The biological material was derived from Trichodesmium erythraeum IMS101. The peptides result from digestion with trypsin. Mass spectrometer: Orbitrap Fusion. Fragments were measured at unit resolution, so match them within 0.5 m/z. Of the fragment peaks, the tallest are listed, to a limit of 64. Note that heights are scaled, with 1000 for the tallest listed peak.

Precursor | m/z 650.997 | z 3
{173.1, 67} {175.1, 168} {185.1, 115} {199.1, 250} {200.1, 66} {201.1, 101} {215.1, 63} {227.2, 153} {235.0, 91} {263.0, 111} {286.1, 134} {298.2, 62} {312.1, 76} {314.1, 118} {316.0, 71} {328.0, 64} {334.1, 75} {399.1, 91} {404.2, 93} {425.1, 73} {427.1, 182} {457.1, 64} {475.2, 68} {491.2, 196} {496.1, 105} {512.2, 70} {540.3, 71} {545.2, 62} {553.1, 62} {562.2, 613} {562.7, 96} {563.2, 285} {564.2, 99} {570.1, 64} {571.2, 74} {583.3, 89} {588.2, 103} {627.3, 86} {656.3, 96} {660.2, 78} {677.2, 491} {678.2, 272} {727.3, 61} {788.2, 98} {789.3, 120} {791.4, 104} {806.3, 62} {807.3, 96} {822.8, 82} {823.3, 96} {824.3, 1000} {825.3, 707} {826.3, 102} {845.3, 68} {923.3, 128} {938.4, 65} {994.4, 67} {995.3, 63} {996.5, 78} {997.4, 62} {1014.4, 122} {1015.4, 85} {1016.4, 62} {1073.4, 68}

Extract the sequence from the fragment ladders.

The precursor ion (m/z 650.997, charge 3+) has a neutral mass of 1949.969 Da.

y series read C-terminus first; origin at water plus a proton (19.018):
y1 175.1: +156.1 = R
y3 404.2: +229.1 = a gap (could be D + N, or K/Q + T, in either order)
y4 491.2: +87.0 = S
y5 562.2: +71.0 = A
y6 677.2: +115.0 = D
y7 824.3: +147.1 = F
y9 994.4: +170.1 = a gap (could be A + V, or G + L/I, in either order)
Intact peptide (MH+) less the final y ion: 956.6 = an unread stretch

b ions read from the N-terminal end; the starting point is a proton (1.007):
b2 227.2: +226.2 = a gap (could be E + P, or L/I + L/I, in either order)
b3 298.2: +71.0 = A
b4 427.1: +128.9 = E
b5 540.3: +113.2 = L/I
b6 627.3: +87.0 = S
b? 1014.4: +387.1 = an unread stretch

Given the precursor mass, the b ion at 627.3 and the y ion at 994.4 break bonds that are 330.3 apart: an unread stretch
Given the precursor mass, the b ion at 1014.4 and the y ion at 994.4 break bonds that are 56.8 apart: G
Given the precursor mass, the b ion at 1014.4 and the y ion at 824.3 break bonds that are 113.3 apart: L/I

Together the steps give [gap 226.2]AELS[gap 330.3]GLFDAS[gap 229.1]R, with each open stretch written as its mass. Read L as L or I.

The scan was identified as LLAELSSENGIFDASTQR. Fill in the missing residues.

LL weighs 226.168, for the gap of 226.2.
SEN weighs 330.118, for the gap of 330.3.
TQ weighs 229.106, for the gap of 229.1.
Peptide mass: 1949.969 Da (calculated).

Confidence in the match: 0.99
Fragment annotation: 175.1 = y(1), 404.2 = y(3), 491.2 = y(4), 562.2 = y(5), 677.2 = y(6), 824.3 = y(7), 994.4 = y(9), 227.2 = b(2), 298.2 = b(3), 427.1 = b(4), 540.3 = b(5), 627.3 = b(6), 1014.4 = b(10), 286.1 = y(2)-NH3, 545.2 = y(5)-NH3, 660.2 = y(6)-NH3, 806.3 = y(7)-H2O, 807.3 = y(7)-NH3, 996.5 = b(10)-H2O, 199.1 = a(2), 512.2 = a(5), 678.2 = y(6) iso1, 1015.4 = b(10) iso1